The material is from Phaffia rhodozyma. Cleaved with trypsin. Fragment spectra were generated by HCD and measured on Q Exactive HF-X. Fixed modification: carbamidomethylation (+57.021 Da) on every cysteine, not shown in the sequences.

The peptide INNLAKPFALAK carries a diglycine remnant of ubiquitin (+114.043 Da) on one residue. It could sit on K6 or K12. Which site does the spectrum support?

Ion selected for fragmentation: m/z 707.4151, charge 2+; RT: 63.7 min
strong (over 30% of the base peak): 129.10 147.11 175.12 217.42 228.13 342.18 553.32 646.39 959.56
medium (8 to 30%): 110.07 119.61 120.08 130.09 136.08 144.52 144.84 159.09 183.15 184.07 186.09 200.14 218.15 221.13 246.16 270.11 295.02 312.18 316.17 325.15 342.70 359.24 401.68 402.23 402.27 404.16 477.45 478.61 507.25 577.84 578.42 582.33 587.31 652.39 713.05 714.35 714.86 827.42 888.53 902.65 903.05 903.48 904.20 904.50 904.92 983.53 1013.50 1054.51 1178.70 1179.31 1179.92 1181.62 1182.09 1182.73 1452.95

Looking at y1 at 147.11, y4 at 402.27 and y6 at 646.39, the match is with K6, not with K12. INNLAK(+114.04)PFALAK, modified at K6.

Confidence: 0.99
Peaks accounted for: 120.08 [imm(F)] | 129.10 [y1-H2O] | 130.09 [y1-NH3] | 147.11 [y1] | 200.14 [a2] | 218.15 [y2] | 228.13 [b2] | 316.17 [internal PFA] | 325.15 [b3-NH3] | 342.18 [b3] | 402.27 [y4] | 646.39 [y6] | 888.53 [y7] | 959.56 [y8]